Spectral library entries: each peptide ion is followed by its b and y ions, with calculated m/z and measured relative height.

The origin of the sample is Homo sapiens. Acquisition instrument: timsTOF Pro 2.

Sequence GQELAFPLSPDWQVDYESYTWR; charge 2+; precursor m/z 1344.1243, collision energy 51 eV
1568.774=22% <b14>
1346.601=17% <y10>
1341.647=32% <b12>
1218.543=10% <y9>
1155.568=30% <b11>
1119.474=20% <y8>
1004.447=18% <y7>
943.488=18% <b9>
856.456=20% <b8>
841.384=8% <y6>
712.341=16% <y5>
646.320=100% <b6>
499.251=38% <b5>
462.246=15% <y3>
428.214=38% <b4>
361.198=20% <y2>
315.130=33% <b3>

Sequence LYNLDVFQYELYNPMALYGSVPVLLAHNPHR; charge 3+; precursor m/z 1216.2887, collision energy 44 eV
1572.292=35% <y27^2>
1561.757=37% <b12>
1514.779=68% <y26^2>
1465.245=32% <y25^2>
1398.694=82% <b11>
1339.759=37% <y12>
1327.681=59% <y23^2>
1246.149=32% <y22^2>
1181.628=71% <y21^2>
1153.659=18% <y10>
1125.086=100% <y20^2>
844.454=40% <y7>
718.377=51% <b6>
619.309=56% <b5>
577.333=41% <y10^2>

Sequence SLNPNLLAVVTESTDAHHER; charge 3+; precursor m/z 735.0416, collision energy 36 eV
1380.650=19% <y12>
1281.582=26% <y11>
1182.513=58% <y10>
952.423=22% <y8>
944.979=25% <y17^2>
922.536=8% <b9>
865.391=17% <y7>
782.889=56% <y14^2>
726.347=30% <y13^2>
690.829=18% <y12^2>
649.316=17% <y5>
641.295=25% <y11^2>
591.760=31% <y10^2>
578.279=34% <y4>
476.715=20% <y8^2>
441.220=67% <y3>
433.199=17% <y7^2>
325.162=100% <y5^2>
315.166=7% <b3>
304.162=34% <y2>
289.643=25% <y4^2>

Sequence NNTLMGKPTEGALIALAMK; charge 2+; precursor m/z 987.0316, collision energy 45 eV
1624.873=19% <b16>
1530.838=19% <y15>
1511.789=19% <b15>
1440.752=19% <b14>
1399.798=74% <y14>
1342.776=22% <y13>
1327.667=19% <b13>
1214.681=87% <y12>
1214.583=76% <b12>
1143.546=43% <b11>
856.435=100% <b8>
830.517=50% <y8>
759.382=41% <b7>
646.396=59% <y6>
574.265=52% <b5>
533.312=48% <y5>
462.274=100% <y4>
443.225=22% <b4>
349.190=41% <y3>
330.141=93% <b3>
278.153=87% <y2>
229.093=70% <b2>

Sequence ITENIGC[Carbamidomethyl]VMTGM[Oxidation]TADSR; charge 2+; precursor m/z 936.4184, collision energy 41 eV
1528.655=7% <y14>
1424.622=18% <b13>
1414.612=9% <y13>
1301.528=47% <y12>
1244.507=32% <y11>
1119.517=40% <b10>
1084.476=100% <y10>
1018.470=17% <b9>
985.408=18% <y9>
887.429=14% <b8>
854.367=65% <y8>
788.361=53% <b7>
753.320=56% <y7>
628.330=64% <b6>
571.309=44% <b5>
549.263=14% <y5>
458.225=19% <b4>
448.215=17% <y4>
377.178=10% <y3>
344.182=18% <b3>
262.151=15% <y2>

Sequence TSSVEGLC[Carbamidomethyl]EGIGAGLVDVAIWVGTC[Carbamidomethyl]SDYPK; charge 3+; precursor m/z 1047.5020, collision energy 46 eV
1645.774=16% <b17>
1610.752=18% <y14>
1431.678=19% <b15>
1325.620=46% <y11>
1318.594=18% <b14>
1261.573=76% <b13>
1212.535=81% <y10>
1133.514=32% <b11>
1026.456=41% <y9>
1020.430=15% <b10>
963.409=46% <b9>
927.388=38% <y8>
870.366=100% <y7>
769.319=38% <y6>
674.336=72% <b7>
609.288=19% <y5>
606.771=53% <y10^2>
504.230=69% <b5>
407.229=62% <y3>
244.166=84% <y2>

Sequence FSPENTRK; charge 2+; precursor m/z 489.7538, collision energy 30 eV
831.432=45% <y7>
744.400=9% <y6>
647.347=100% <y5>
518.305=49% <y4>
461.203=42% <b4>
404.262=98% <y3>

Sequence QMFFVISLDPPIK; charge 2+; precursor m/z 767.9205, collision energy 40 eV
1275.735=53% <y11>
1128.666=33% <y10>
981.598=11% <y9>
882.529=18% <y8>
769.445=38% <y7>
569.329=12% <y5>
454.302=100% <y4>
407.175=59% <b3>
357.250=30% <y3>

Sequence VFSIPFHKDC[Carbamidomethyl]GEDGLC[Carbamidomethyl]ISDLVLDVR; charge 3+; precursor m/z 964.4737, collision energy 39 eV
1309.617=20% <b23^2>
1223.080=92% <y21^2>
1189.625=39% <y10>
1146.027=25% <b20^2>
988.456=100% <b17^2>
916.510=33% <y8>
851.898=66% <b15^2>
714.451=16% <y6>
616.300=42% <b10^2>
601.367=20% <y5>
595.316=42% <y10^2>
334.176=48% <b3>
274.187=23% <y2>